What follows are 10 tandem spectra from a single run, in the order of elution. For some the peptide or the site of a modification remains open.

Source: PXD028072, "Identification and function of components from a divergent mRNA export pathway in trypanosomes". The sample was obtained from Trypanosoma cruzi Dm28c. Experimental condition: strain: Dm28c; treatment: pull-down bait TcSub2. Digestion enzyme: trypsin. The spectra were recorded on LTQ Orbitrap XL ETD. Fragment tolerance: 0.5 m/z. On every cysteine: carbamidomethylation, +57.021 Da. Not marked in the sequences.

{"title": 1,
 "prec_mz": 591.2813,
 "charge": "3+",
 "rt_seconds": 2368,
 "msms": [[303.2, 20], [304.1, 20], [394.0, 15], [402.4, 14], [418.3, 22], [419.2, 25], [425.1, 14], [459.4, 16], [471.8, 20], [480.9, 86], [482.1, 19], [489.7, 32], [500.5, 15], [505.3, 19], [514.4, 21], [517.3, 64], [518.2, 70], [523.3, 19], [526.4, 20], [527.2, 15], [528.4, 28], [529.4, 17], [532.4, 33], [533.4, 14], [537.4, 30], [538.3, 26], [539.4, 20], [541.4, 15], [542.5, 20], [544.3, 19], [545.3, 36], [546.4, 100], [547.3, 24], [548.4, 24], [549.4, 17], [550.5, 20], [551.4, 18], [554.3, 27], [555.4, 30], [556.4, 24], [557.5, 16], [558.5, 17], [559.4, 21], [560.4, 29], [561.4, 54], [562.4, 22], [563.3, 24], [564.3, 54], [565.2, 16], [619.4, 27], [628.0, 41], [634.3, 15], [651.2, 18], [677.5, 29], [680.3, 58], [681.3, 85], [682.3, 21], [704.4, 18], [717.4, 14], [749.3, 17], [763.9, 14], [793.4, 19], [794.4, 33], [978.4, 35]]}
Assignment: KFM(+15.99)NNPTEIYVDQ(+0.98)R
Estimated probability: 95%
Close rivals: nothing close
Formula: C77H118N20O26S | Precursor mass error: -1.5 ppm | Backbone bonds with an ion: 7 of 13 | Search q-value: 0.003 | Protein's organism: Trypanosoma cruzi | Stretches of unproven order: K1-F2, M3-N5, P6-T7, D12-R14
Ions assigned: 419.2 y3, 518.2 y4, 681.3 y5, 794.4 y6, 561.4 y9(2+), 749.3 y12(2+), 651.2 b5, 425.1 b7(2+), 978.4 b8, 489.7 b8(2+), 546.4 b9(2+), 628.0 b10(2+), 677.5 b11(2+), 634.3 b5-NH3, 480.9 b8-H2O(2+), 682.3 y5 isotope

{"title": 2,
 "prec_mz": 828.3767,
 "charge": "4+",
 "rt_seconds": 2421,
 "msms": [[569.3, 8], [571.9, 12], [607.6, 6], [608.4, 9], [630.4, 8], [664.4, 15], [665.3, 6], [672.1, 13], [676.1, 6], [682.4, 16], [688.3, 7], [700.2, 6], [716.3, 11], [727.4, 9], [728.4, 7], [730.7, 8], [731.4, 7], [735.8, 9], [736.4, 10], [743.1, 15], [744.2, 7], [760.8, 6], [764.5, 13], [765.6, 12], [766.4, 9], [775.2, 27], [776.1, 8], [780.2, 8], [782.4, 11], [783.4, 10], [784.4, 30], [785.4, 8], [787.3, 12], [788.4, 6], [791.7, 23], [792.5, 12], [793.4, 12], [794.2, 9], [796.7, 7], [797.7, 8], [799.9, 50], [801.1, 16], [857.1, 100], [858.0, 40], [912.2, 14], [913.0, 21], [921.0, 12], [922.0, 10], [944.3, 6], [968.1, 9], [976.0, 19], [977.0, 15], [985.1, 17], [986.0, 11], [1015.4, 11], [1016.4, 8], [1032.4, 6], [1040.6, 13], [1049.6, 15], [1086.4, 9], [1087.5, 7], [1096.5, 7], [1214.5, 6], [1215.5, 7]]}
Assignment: MFAHGGDPMAAQQQQPGVM(+15.99)APTS(+27.99)GQPHQFSK
Estimated probability: 20%
Close rivals: MFAHGGDPMAAQQQQPGVM(+15.99)APT(+27.99)SGQPHQFSK (10%); MFAHGGDPMAAQQQQPGVM(+15.99)APTSGQPHQFS(+27.99)K (5%)
Same sequence; the site is what is uncertain.
Ions assigned for the first candidate: 857.1 y16(2+), 571.9 y16(3+), 921.0 y17(2+), 985.1 y18(2+), 716.3 b7, 944.3 b9, 1015.4 b10, 1086.4 b11, 1214.5 b12, 735.8 b14(2+), 799.9 b15(2+), 688.3 a7, 1016.4 b10 isotope, 1087.5 b11 isotope

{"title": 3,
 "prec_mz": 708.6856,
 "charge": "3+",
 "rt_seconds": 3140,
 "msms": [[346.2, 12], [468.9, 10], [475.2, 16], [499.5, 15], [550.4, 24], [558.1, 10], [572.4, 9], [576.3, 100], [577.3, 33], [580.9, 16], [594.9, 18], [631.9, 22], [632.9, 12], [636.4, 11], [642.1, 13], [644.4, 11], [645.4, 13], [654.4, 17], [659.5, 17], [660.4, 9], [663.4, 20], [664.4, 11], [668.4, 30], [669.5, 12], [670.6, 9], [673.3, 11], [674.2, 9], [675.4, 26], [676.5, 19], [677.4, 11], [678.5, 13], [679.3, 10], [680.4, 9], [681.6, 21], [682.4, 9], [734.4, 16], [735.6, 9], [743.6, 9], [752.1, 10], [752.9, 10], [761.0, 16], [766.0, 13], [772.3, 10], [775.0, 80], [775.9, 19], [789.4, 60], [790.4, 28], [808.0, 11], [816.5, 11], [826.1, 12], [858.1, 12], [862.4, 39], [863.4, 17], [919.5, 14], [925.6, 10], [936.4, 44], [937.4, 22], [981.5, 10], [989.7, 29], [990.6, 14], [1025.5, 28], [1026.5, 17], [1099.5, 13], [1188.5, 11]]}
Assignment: (+27.99)-LTLHGLAQYYM(+15.99)NVTEAQK
Estimated probability: 55%
Close rivals: LT(+27.99)LHGLAQYYM(+15.99)NVTEAQK (25%)
Same sequence; the site is what is uncertain.
Ions assigned for the first candidate: 346.2 y3, 475.2 y4, 576.3 y5, 675.4 y6, 789.4 y7, 936.4 y8, 468.9 y8(2+), 1099.5 y9, 631.9 y10(2+), 663.4 b6, 734.4 b7, 862.4 b8, 1025.5 b9, 1188.5 b10, 594.9 b10(2+), 668.4 b11(2+), 775.0 b13(2+), 925.6 b16(2+), 989.7 b17(2+), 772.3 y7-NH3, 659.5 b11-H2O(2+), 766.0 b13-H2O(2+), 550.4 y9(2+) or b5, 816.5 y14(2+) or b14-H2O(2+), 577.3 y5 isotope, 664.4 b6 isotope, 735.6 b7 isotope, 790.4 y7 isotope, 863.4 b8 isotope, 937.4 y8 isotope, 1026.5 b9 isotope

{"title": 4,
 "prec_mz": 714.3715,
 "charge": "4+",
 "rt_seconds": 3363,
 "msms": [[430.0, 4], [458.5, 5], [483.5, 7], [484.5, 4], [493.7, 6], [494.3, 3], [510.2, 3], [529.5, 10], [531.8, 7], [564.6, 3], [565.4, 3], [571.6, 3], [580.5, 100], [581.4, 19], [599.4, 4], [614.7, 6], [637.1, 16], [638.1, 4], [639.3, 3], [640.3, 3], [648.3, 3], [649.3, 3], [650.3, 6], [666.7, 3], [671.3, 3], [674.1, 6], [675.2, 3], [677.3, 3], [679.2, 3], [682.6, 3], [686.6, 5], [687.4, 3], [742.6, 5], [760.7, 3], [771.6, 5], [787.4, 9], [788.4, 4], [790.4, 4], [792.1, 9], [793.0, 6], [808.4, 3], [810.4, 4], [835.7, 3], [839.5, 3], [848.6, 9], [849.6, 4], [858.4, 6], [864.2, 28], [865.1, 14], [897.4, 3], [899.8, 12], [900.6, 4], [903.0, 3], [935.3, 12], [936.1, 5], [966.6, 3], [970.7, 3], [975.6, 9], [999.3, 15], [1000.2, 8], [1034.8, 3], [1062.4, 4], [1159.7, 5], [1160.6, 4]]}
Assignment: (+42.01)-ATETTAGIAGAAAGQLGVLPPPPGTEEHAK
Estimated probability: 65%
Close rivals: nothing close
Ions assigned: 1159.7 y11, 580.5 y11(2+), 637.1 y12(2+), 864.2 y17(2+), 899.8 y18(2+), 935.3 y19(2+), 970.7 y20(2+), 999.3 y21(2+), 787.4 b8, 858.4 b9, 529.5 b12(2+), 792.1 b18(2+), 848.6 b19(2+), 788.4 b8 isotope, 1160.6 y11 isotope

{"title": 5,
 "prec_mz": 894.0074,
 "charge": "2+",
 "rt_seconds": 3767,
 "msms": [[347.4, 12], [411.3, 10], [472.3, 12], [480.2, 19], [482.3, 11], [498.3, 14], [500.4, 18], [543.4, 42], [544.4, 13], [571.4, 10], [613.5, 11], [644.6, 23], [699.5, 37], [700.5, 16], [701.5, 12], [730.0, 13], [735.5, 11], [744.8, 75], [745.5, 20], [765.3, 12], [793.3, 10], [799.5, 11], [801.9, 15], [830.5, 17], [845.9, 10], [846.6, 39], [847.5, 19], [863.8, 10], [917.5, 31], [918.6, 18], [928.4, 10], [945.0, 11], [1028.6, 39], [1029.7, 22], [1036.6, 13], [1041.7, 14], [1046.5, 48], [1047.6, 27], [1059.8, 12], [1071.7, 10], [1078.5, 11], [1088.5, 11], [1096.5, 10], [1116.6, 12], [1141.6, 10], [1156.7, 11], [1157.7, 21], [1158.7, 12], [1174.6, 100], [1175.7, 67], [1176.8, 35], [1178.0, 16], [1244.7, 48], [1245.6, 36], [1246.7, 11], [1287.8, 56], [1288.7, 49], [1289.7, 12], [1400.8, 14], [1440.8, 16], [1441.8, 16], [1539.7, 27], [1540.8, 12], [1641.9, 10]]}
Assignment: ALDSLIQT(+27.99)AFRPVVTK
Estimated probability: 90%
Close rivals: nothing close
Formula: C81H135N21O24 | Precursor mass error: +0.8 ppm | Backbone bonds with an ion: 12 of 15 | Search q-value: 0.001 | Protein's organism: Trypanosoma cruzi | Stretches of unproven order: A1-L2, P12-V13, T15-K16
Ions assigned: 347.4 y3, 543.4 y5, 699.5 y6, 846.6 y7, 917.5 y8, 1046.5 y9, 1174.6 y10, 1287.8 y11, 644.6 y11(2+), 1400.8 y12, 744.8 y13(2+), 801.9 y14(2+), 500.4 b5, 613.5 b6, 1088.5 b10, 1244.7 b11, 1440.8 b13, 1539.7 b14, 1156.7 y10-H2O, 482.3 b5-H2O, 472.3 a5, 544.4 y5 isotope, 700.5 y6 isotope, 847.5 y7 isotope, 918.6 y8 isotope, 1047.6 y9 isotope, 1175.7 y10 isotope, 1245.6 b11 isotope, 1288.7 y11 isotope, 1441.8 b13 isotope, 1540.8 b14 isotope

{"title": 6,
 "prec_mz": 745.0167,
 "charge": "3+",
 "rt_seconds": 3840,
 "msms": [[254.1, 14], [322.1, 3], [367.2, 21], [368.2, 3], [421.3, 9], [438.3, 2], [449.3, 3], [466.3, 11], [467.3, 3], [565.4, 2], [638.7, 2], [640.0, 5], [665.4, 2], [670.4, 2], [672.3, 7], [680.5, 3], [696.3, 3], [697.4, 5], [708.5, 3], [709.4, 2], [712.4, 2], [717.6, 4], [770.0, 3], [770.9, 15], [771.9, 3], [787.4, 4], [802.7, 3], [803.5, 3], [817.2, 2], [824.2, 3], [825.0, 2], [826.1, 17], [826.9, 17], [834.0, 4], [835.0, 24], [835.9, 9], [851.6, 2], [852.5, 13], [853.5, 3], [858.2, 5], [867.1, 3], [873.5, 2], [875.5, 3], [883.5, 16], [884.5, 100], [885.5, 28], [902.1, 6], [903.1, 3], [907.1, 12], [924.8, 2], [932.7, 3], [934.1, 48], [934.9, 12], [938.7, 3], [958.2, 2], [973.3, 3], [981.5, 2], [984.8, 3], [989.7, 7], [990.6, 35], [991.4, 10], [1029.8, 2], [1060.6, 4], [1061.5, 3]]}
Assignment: (+26.02)-INLVVQFDM(+15.99)ASDADSCLHR
Estimated probability: 75%
Close rivals: nothing close
Ions assigned: 672.3 y5, 787.4 y6, 973.3 y8, 697.4 y12(2+), 770.9 y13(2+), 835.0 y14(2+), 884.5 y15(2+), 934.1 y16(2+), 990.6 y17(2+), 254.1 b2, 367.2 b3, 466.3 b4, 565.4 b5, 449.3 b4-NH3, 368.2 b3 isotope, 467.3 b4 isotope

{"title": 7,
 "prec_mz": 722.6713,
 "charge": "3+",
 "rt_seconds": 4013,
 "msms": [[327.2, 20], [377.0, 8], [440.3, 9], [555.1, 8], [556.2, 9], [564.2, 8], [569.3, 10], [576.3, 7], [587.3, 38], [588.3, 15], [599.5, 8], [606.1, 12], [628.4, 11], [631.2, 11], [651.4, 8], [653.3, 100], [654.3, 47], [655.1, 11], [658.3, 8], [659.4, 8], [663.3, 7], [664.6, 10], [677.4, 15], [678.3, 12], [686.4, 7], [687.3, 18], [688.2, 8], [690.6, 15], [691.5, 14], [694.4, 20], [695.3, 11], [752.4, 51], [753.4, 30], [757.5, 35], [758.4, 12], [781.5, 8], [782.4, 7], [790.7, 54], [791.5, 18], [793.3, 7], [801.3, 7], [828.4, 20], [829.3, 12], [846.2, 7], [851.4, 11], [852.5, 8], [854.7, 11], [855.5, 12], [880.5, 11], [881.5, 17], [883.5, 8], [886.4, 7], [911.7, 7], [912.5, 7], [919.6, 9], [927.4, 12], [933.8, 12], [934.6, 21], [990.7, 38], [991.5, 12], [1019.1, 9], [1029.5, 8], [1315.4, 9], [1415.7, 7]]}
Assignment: DAISAEPDSAS(+27.99)DQVVPSFFR
Estimated probability: 30%
Close rivals: DAISAEPDS(+27.99)ASDQVVPSFFR (5%)
Same sequence; the site is what is uncertain.
Ions assigned for the first candidate: 556.2 y4, 653.3 y5, 327.2 y5(2+), 752.4 y6, 377.0 y6(2+), 851.4 y7, 790.7 y14(2+), 854.7 y15(2+), 933.8 y17(2+), 990.7 y18(2+), 587.3 b6, 886.4 b9, 1315.4 b13, 658.3 b13(2+), 757.5 b15(2+), 881.5 y16-H2O(2+), 440.3 b5-H2O, 569.3 b6-H2O, 588.3 b6 isotope, 654.3 y5 isotope, 753.4 y6 isotope

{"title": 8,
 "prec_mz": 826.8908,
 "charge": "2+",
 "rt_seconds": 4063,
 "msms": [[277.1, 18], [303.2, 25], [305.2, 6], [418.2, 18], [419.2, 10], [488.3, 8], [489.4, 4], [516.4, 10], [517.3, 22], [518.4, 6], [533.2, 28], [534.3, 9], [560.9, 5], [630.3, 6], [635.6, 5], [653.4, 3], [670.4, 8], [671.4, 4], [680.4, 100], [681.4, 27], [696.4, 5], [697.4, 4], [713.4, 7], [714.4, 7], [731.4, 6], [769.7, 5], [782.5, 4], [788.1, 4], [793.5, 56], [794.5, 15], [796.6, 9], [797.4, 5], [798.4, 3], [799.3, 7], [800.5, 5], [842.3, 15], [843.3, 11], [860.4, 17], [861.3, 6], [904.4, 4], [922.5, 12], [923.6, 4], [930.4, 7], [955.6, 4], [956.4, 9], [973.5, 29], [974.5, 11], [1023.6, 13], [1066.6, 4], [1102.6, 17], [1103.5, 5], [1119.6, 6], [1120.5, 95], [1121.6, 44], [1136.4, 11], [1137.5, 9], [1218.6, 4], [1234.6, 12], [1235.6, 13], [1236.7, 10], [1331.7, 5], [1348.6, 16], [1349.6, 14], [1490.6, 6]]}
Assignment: (+26.02)-FMNNPTEIYVDQR
Estimated probability: 85%
Close rivals: nothing close
Precursor mass error: +0.4 ppm | Backbone bonds with an ion: 10 of 12 | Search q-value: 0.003 | Protein's organism: Trypanosoma cruzi | Stretches of unproven order: F1-M2, Q12-R13
Ions assigned: 303.2 y2, 418.2 y3, 517.3 y4, 680.4 y5, 793.5 y6, 922.5 y7, 1023.6 y8, 1120.5 y9, 560.9 y9(2+), 1234.6 y10, 1348.6 y11, 305.2 b2, 419.2 b3, 533.2 b4, 630.3 b5, 731.4 b6, 860.4 b7, 973.5 b8, 1136.4 b9, 1235.6 b10, 904.4 y7-H2O, 1102.6 y9-H2O, 1331.7 y11-NH3, 713.4 b6-H2O, 714.4 b6-NH3, 842.3 b7-H2O, 956.4 b8-NH3, 1218.6 b10-NH3, 277.1 a2, 518.4 y4 isotope, 534.3 b4 isotope, 681.4 y5 isotope, 794.5 y6 isotope, 861.3 b7 isotope, 923.6 y7 isotope, 974.5 b8 isotope, 1121.6 y9 isotope, 1137.5 b9 isotope, 1236.7 b10 isotope, 1349.6 y11 isotope

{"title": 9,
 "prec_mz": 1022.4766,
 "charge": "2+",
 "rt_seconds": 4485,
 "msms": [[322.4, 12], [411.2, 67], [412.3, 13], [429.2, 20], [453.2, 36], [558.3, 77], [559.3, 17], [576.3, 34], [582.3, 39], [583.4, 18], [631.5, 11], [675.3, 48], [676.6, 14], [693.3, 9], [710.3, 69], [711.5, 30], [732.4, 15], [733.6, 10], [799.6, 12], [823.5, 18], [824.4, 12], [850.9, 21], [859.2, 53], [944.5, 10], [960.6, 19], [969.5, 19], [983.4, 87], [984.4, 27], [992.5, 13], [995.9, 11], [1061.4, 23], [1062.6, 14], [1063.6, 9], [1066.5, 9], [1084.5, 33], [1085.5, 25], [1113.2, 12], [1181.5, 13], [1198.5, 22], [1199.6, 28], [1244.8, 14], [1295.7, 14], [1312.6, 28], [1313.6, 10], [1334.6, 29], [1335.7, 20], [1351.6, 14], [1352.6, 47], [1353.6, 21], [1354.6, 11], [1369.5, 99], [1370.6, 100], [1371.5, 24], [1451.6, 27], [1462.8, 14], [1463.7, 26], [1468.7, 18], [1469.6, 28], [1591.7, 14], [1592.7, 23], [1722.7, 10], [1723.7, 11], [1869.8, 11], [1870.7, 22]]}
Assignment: (+26.02)-MAVTFVGNNTCIQEMFR
Estimated probability: 90%
Close rivals: nothing close
Precursor mass error: +0.5 ppm | Backbone bonds with an ion: 14 of 16 | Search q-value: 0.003 | Stretches of unproven order: M1-V3
Ions assigned: 453.2 y3, 582.3 y4, 710.3 y5, 823.5 y6, 983.4 y7, 1084.5 y8, 1198.5 y9, 1312.6 y10, 1369.5 y11, 1468.7 y12, 859.2 y14(2+), 429.2 b4, 576.3 b5, 675.3 b6, 732.4 b7, 1061.4 b10, 1334.6 b12, 1462.8 b13, 1591.7 b14, 1722.7 b15, 1869.8 b16, 693.3 y5-NH3, 1066.5 y8-H2O, 1181.5 y9-NH3, 1351.6 y11-H2O, 411.2 b4-H2O, 558.3 b5-H2O, 412.3 b4-H2O isotope, 559.3 b5-H2O isotope, 583.4 y4 isotope, 824.4 y6 isotope, 984.4 y7 isotope, 1085.5 y8 isotope, 1313.6 y10 isotope, 1335.7 b12 isotope, 1370.6 y11 isotope, 1723.7 b15 isotope

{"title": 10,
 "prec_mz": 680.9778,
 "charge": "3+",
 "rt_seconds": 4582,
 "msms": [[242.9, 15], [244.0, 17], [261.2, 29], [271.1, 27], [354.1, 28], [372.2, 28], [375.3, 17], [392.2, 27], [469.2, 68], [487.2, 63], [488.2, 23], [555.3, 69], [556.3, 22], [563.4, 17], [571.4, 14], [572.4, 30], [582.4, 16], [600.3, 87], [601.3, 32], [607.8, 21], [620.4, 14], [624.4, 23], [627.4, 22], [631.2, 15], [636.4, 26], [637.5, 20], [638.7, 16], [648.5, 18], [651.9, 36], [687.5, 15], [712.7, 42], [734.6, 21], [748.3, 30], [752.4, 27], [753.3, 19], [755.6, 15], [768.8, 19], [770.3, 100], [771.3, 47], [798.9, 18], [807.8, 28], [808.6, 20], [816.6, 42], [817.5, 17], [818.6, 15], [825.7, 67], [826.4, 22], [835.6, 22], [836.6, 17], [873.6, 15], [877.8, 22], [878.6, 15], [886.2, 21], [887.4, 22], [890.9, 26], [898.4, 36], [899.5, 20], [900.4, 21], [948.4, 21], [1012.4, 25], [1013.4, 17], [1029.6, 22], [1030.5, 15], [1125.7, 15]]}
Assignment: (+27.99)-ELTDISTQLNQSQYMNQ
Estimated probability: 90%
Close rivals: nothing close
Formula: C84H133N23O34S | Precursor mass error: +0.5 ppm | Backbone bonds with an ion: 10 of 16 | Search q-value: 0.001 | Protein's organism: Trypanosoma cruzi | Stretches of unproven order: E1-L2, S6-L9, S12-Q13, N16-Q17
Ions assigned: 261.2 y2, 392.2 y3, 555.3 y4, 770.3 y6, 898.4 y7, 1012.4 y8, 271.1 b2, 372.2 b3, 487.2 b4, 600.3 b5, 1029.6 b9, 572.4 b10(2+), 636.4 b11(2+), 825.7 b14(2+), 890.9 b15(2+), 354.1 b3-H2O, 469.2 b4-H2O, 816.6 b14-H2O(2+), 488.2 b4 isotope, 556.3 y4 isotope, 601.3 b5 isotope, 771.3 y6 isotope, 899.5 y7 isotope, 1013.4 y8 isotope, 1030.5 b9 isotope